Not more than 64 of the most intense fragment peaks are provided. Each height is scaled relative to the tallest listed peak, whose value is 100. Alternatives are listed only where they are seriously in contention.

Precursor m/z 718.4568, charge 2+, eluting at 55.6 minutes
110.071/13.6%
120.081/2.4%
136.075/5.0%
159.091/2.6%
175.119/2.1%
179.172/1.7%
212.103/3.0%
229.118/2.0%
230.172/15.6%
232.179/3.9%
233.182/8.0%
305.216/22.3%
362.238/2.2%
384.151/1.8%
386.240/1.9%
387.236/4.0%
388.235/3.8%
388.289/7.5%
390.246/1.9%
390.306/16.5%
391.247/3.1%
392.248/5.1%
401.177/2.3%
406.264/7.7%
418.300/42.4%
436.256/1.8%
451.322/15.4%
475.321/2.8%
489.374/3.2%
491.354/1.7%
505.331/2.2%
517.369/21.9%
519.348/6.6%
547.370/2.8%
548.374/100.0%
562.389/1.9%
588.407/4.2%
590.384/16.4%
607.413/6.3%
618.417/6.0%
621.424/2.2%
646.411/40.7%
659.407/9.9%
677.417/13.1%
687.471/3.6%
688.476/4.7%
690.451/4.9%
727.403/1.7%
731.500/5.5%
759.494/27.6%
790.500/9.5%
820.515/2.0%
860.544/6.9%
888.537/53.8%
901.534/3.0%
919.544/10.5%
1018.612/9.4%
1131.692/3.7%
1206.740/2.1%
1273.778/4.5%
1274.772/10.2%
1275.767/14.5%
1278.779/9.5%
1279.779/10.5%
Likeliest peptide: [TMTpro]-LVELEPK[TMTpro], probability 0.99
PTMs: a TMTpro tag on the N-terminus and a TMTpro tag on K7
Elemental formula: C54[13C]14H116N10[15N]4O18
Monoisotopic mass: 1434.8943 Da
Precursor mass error: +3.3 ppm
Intensity explained: 66%
From protein: Non-structural maintenance of chromosomes element 3 homolog (NSMCE3, Q96MG7)
Residues: 142-148
Precursor neutral mass: 1434.899 Da
Residues whose order the peaks leave open: none
Ions assigned: 548.374: y2; 888.537: b5; 418.300: b1; 646.411: b3; 759.494: b4; 305.216: whole tag; 517.369: b2; 390.306: a1; 451.322: y1; 677.417: y3; 919.544: y5; 659.407: y3-H2O; 790.500: y4; 1018.612: y6; 860.544: a5; 618.417: a3; 731.500: a4; 387.236: y4-NH3++; 489.374: a2; 901.534: y5-H2O; 229.118: internal-VE

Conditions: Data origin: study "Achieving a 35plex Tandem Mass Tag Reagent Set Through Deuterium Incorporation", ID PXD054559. Organism of origin: Homo sapiens. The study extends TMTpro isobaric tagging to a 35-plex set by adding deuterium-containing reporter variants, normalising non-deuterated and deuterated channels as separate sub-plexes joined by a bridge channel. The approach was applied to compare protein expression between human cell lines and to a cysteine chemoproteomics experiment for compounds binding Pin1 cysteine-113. Digestion protease: trypsin. Spectra were acquired by HCD fragmentation.